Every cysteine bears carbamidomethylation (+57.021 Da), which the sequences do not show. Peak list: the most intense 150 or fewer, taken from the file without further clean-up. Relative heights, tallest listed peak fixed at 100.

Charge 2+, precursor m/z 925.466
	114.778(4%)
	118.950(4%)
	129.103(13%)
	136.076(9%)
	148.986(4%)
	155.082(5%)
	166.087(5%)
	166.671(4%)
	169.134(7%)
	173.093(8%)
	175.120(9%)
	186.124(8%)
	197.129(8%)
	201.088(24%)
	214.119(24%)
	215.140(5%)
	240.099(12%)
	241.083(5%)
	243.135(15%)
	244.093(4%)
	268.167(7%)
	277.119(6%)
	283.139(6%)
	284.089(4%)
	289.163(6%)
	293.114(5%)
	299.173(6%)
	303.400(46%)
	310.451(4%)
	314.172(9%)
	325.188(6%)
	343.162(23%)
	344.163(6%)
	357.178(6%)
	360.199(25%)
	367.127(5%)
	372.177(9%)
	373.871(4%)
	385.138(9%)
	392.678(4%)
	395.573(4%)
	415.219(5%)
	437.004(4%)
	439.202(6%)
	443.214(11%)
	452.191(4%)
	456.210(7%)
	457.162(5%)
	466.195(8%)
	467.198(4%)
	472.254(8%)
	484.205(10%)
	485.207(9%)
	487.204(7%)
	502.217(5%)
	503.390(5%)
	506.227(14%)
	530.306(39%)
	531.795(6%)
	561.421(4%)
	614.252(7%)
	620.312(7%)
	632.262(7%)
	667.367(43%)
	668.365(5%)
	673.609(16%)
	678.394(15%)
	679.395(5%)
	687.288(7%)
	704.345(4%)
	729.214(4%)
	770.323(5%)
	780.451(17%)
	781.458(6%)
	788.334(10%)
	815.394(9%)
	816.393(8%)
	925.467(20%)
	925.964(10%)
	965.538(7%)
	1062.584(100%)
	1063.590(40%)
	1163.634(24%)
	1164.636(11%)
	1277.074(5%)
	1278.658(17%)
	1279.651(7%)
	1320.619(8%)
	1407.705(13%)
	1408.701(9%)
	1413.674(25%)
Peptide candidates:
- AELEEDTPGQIHGIANR	90%
Share of listed intensity explained: 52% | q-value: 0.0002
Peaks accounted for: y_10 = 1062.584 | y_6 = 667.367 | y_10 13C = 1063.590 | y_5 = 530.306 | y_3 = 360.199 | y_11 = 1163.634 | b_2 = 201.088 | y_7 = 780.451 | y_12 = 1278.658 | int EL = 243.135 | y_13 = 1407.705 | b_4 = 443.214 | y_11 13C = 1164.636 | b_7 = 788.334 | b_3 = 314.172 | y_1 = 175.120 | int ELE = 372.177 | y_13 13C = 1408.701 | b_12 = 1320.619 | a_2 = 173.093 | y_9 = 965.538 | y_12 13C = 1279.651 | int LEED = 487.204 | b_6 = 687.288 | y_10^2 = 531.795 | y_7 13C = 781.458 | int GQI = 299.173 | y_2 = 289.163 | int PGQ = 283.139 | int EL-CO = 215.140 | y_6 13C = 668.365 | b_7-H2O = 770.323 | a_4 = 415.219 | int PG = 155.082

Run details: organism=Drosophila melanogaster. Proteolysis: trypsin. Fragmentation was done with HCD.